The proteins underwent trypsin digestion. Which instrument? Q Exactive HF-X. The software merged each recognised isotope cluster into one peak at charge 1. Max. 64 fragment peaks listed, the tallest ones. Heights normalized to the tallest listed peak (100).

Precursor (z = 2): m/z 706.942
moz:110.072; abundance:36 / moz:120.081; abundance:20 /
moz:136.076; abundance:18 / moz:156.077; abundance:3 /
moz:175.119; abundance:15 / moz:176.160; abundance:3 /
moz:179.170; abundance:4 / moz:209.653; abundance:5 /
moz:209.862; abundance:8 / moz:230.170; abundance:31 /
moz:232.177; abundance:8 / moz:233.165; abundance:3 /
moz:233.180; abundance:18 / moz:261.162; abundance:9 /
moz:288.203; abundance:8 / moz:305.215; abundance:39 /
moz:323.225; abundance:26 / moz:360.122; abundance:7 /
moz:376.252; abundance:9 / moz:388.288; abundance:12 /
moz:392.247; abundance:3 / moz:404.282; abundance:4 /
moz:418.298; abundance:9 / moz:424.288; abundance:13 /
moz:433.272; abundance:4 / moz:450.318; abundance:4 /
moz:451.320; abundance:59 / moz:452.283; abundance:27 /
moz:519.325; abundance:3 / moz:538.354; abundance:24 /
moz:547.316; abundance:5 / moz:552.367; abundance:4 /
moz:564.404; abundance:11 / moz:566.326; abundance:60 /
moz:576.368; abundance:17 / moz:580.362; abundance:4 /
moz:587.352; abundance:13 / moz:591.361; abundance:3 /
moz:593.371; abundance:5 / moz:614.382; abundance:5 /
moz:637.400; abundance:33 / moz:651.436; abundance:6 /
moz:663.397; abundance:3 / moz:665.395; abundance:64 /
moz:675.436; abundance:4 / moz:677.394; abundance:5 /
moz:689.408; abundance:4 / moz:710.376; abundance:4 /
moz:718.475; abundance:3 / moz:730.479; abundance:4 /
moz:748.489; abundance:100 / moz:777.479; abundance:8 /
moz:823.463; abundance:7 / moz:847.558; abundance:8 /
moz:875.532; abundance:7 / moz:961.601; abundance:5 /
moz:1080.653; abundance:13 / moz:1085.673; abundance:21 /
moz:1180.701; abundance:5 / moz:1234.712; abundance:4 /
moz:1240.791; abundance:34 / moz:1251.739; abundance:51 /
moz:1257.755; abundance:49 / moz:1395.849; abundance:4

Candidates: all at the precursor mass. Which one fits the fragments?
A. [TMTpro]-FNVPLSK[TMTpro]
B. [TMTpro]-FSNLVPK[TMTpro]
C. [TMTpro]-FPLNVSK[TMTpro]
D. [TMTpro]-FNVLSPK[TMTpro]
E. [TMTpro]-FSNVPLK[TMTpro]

Chosen: A ([TMTpro]-FNVPLSK[TMTpro]). A count of matched b and y ions gives 10 for A, 3 for B, 6 for C, 8 for D and 4 for E.

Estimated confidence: 99%
What each peak is:
ion	m/z
imm(F)	120.081
cleaved tag	305.215
y1+	451.320
b1+	452.283
y2+	538.354
b2+	566.326
a3+	637.400
y3+	651.436
b3+	665.395
y4-H2O+	730.479
y4+	748.489
y5+	847.558
b5+	875.532
y6+	961.601